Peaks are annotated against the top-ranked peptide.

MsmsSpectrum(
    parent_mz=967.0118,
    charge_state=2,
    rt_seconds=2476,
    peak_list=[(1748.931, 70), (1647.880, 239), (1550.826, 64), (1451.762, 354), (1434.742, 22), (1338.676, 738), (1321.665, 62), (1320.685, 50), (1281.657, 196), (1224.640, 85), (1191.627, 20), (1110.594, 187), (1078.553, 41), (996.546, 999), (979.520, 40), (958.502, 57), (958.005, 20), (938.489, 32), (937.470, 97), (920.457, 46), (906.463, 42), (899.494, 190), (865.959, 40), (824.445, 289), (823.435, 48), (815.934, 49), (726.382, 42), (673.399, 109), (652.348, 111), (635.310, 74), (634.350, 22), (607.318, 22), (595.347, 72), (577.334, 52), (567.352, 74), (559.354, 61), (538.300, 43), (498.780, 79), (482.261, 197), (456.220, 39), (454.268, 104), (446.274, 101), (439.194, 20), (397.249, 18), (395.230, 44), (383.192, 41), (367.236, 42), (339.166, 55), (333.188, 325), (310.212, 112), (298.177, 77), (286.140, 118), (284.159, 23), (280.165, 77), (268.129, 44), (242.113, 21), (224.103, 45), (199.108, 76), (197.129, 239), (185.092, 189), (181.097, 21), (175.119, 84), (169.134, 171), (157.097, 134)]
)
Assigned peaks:
- y1 +R, 175.119
- y3 +GT, 333.188
- y4 +I, 446.274
- y5 +L, 559.354
- y6 +N, 673.399
- y8 +PE, 899.494
- y9 +P, 996.546
- y9++, 498.780
- y10 +N, 1110.594
- y11 +N, 1224.640
- y12 +G, 1281.657
- y13 +G, 1338.676
- y14 +L, 1451.762
- y14++, 726.382
- y15 +V, 1550.826
- y16 +P, 1647.880
- y16++, 824.445
- y17 +T, 1748.931
- b2 +SP, 185.092
- b3 +T, 286.140
- b4 +P, 383.192
- b5 +V, 482.261
- b6 +L, 595.347
- b9 +GGN, 823.435
- b10 +N, 937.470
- y9-NH3, 979.520
- y13-NH3, 1321.665
- y14-NH3, 1434.742
- y16-NH3++, 815.934
- y17-H2O++, 865.959
- b3-H2O, 268.129
- b6-H2O, 577.334
- b7-H2O, 634.350
- b10-NH3, 920.457
- a2, 157.097
- a5, 454.268
- a6, 567.352
- precursor-H2O++, 958.005
- precursor-NH3++, 958.502
- internal-PV-CO, 169.134
- internal-PT-H2O, 181.097
- internal-PV, 197.129
- internal-PT, 199.108
- internal-TPV-H2O, 280.165
- internal-TPV, 298.177
- internal-PVL, 310.212
- internal-PVLG, 367.236
- internal-PTPV, 395.230
- internal-PVLGGN, 538.300
First choice: SPTPVLGGNNPPENLIGTR
Assignment confidence: almost certain, 99%
Error: +1.3 ppm
Share of listed intensity explained: 92%
Backbone bonds with an ion: 15 of 18
Taxon: Myxococcus xanthus
Measured neutral mass: 1932.009 Da
Residues the ladder does not order: S1-P2, P12-E13, G17-T18

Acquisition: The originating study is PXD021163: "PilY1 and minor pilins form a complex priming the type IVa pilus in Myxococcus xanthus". Organism: Myxococcus xanthus DK 1622. The sample: strain: DK1622 derivative. Cleavage enzyme: trypsin. The instrument in this experiment was Q Exactive.